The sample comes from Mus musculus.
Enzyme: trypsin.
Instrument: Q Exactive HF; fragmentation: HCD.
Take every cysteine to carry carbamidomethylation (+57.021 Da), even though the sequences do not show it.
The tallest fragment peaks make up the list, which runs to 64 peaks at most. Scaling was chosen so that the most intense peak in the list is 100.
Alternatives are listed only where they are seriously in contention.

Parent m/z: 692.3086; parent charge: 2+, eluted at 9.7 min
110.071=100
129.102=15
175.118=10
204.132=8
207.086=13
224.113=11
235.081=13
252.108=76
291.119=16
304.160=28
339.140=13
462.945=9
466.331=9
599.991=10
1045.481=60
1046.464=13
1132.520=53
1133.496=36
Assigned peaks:
mz,ion
110.071,imm. H
175.118,y1
224.113,a2
235.081,b2-NH3
252.108,b2
304.160,y2
339.140,b3
1045.481,y8
1132.520,y9
Best hit: HNSPKEEEEER
Reliability: 80%
Alternative assignments: none in contention
Observed mass: 1382.603 Da